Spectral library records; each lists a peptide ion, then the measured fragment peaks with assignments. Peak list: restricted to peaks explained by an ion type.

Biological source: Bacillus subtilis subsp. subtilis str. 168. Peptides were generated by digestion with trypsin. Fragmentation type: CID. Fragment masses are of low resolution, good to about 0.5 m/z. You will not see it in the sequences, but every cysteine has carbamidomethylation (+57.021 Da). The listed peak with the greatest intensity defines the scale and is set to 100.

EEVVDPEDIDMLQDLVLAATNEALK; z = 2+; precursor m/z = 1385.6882
```text
572.3[8.3] (b5+)
574.4[7.0] (y5+)
675.4[31.5] (y6+)
676.4[11.1] (y6+ M+1)
746.5[47.5] (y7+)
747.5[23.3] (y7+ M+1)
817.5[63.0] (y8+)
818.5[28.1] (y8+ M+1)
913.6[9.2] (y9-NH3+ or b8+)
929.6[6.7] (y17++)
930.6[100.0] (y9+)
931.6[70.2] (y9+ M+1)
1008.5[10.1] (b9-H2O+)
1026.4[12.2] (b9+)
1029.6[22.4] (y10+)
1142.7[19.7] (y11+)
1143.8[17.5] (y11+ M+1)
1257.7[43.9] (y12+)
1258.8[22.8] (y12+ M+1)
1272.6[7.3] (b11+)
1367.8[9.0] (y13-H2O+)
1368.8[29.5] (y13-NH3+)
1370.0[18.1] (y13-NH3+ M+1)
1498.9[22.8] (y14+)
1513.7[6.4] (b13+)
1629.9[26.3] (y15+)
1631.0[29.6] (y15+ M+1)
1745.0[30.9] (y16+)
1841.0[25.3] (y17-NH3+ or b16+)
1858.1[6.6] (y17+)
1955.1[20.5] (y18-H2O+)
```
Estimated confidence: confident